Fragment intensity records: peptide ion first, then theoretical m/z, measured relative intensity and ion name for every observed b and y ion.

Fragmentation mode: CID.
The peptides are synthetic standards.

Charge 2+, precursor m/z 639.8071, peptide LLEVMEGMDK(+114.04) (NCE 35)
227.1754	37	b2
261.1557	43	y1
347.1472	3	y5^2
356.2180	39	b3
376.1827	53	y2
412.6675	6	y6^2
455.2864	32	b4
462.2017	5	y7^2
507.2231	21	y3
526.7230	56	y8^2
564.2446	96	y4
583.2650	21	y9^2
586.3269	45	b5
693.2872	59	y5
715.3695	41	b6
772.3909	12	b7
824.3277	77	y6
903.4315	48	b8
923.3961	63	y7
1018.4584	71	b9
1052.4387	100	y8
1165.5228	5	y9

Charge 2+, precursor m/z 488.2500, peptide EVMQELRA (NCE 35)
229.1183	22	b2
246.1561	91	y2
308.6743	14	y5^2
359.2401	100	y3
360.1588	21	b3
374.1945	76	y6^2
423.7287	7	y7^2
443.7262	54	b7^2
616.3413	57	y5
617.2599	23	b5
730.3440	11	b6
747.3818	47	y6

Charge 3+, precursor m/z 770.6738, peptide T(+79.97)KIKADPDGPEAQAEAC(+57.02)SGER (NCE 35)
608.2457	2	y5
652.3001	1	b12^2
679.2828	3	y6
681.2911	2	y13^2
716.3294	2	b13^2
737.3593	1	b6
738.8046	100	y14^2
751.8480	4	b14^2
787.3310	5	y15^2
808.3254	3	y7
851.8878	1	b16^2
879.3625	3	y8
880.3630	2	y17^2
1007.4211	2	y9

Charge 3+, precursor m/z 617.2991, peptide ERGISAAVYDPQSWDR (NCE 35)
290.1459	8	y2
343.1725	10	b3
392.7192	42	b8^2
394.6879	100	y6^2
452.2014	38	y7^2
456.2565	5	b4
474.2509	44	b9^2
476.2252	10	y3
531.7643	81	b10^2
533.7331	77	y8^2
543.2885	2	b5
563.2573	21	y4
580.2908	6	b11^2
583.2673	18	y9^2
644.3200	19	b12^2
685.3628	40	b7
687.8361	9	b13^2
691.3158	5	y5
697.8204	2	y12^2
754.3624	1	y13^2
780.8757	19	b14^2
784.4312	77	b8
788.3686	100	y6
838.3892	12	b15^2
860.9237	2	y15^2
903.3955	64	y7
947.4945	17	b9
1062.5215	35	b10
1066.4589	41	y8
1165.5272	2	y9

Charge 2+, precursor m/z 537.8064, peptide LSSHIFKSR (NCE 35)
175.1190	9	y1
201.1234	3	b2
262.1510	18	y2
269.6528	2	b5^2
390.2459	21	y3
394.2323	69	y6^2
407.2345	16	b7^2
425.2143	38	b4
437.7483	100	y7^2
481.2643	79	y8^2
650.3984	73	y5
685.3668	17	b6
787.4573	17	y6
813.4617	11	b7
874.4894	22	y7
900.4938	3	b8
961.5214	3	y8

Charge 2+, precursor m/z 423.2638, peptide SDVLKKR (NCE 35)
175.1190	25	y1
203.0663	6	b2
272.7001	4	y4^2
302.1347	25	b3
303.2139	22	y2
322.2343	100	y5^2
379.7478	14	y6^2
415.2187	37	b4
431.3089	31	y3
543.3137	3	b5
544.3929	39	y4
643.4614	10	y5
671.4086	8	b6

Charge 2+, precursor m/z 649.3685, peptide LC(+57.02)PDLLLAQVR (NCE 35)
274.1874	27	y2
402.2459	7	y3
473.2831	14	y4
486.2017	2	b4
512.8111	28	y9^2
586.3671	13	y5
592.8264	13	y10^2
599.2858	6	b5
699.4512	8	y6
712.3698	7	b6
812.5353	3	y7
825.4539	9	b7
896.4910	4	b8
927.5622	2	y8
1024.6150	100	y9
1123.6180	2	b10

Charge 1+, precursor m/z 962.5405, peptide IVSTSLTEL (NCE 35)
300.1918	3	b3
362.1922	3	y3
401.2395	3	b4
475.2762	3	y4
488.2715	12	b5
562.3083	18	y5
601.3555	48	b6
663.3560	30	y6
702.4033	25	b7
750.3880	31	y7
831.4458	100	b8
849.4564	3	y8

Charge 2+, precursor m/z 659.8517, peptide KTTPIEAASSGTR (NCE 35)
230.1499	2	b2
331.1976	6	b3
333.1881	2	y3
420.2201	2	y4
494.7565	17	y10^2
507.2521	8	y5
541.3344	2	b5
545.2804	20	y11^2
578.2892	12	y6
595.8042	1	y12^2
649.3264	17	y7
670.3770	3	b6
741.4141	2	b7
778.3690	17	y8
812.4512	3	b8
891.4531	6	y9
899.4833	1	b9
988.5058	100	y10
1089.5535	28	y11
1144.5845	1	b12
1190.6012	32	y12

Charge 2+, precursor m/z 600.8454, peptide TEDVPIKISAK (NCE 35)
231.0975	13	b2
305.1819	3	y3
346.1245	48	b3
378.7525	12	y7^2
418.2660	7	y4
428.2867	13	y8^2
445.1929	10	b4
485.8002	20	y9^2
542.2457	1	b5
546.3610	5	y5
550.3215	4	y10^2
659.4450	3	y6
756.4978	100	y7
855.5662	13	y8
896.5088	4	b8
970.5931	24	y9
983.5408	2	b9
1054.5779	3	b10

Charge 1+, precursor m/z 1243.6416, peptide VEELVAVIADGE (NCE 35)
471.2449	3	b4
504.2300	2	y5
570.3134	6	b5
603.2985	5	y6
641.3505	37	b6
674.3356	10	y7
740.4189	79	b7
773.4039	3	y8
853.5029	100	b8
886.4880	2	y9
924.5400	62	b9
1015.5306	2	y10
1039.5670	49	b10
1096.5885	47	b11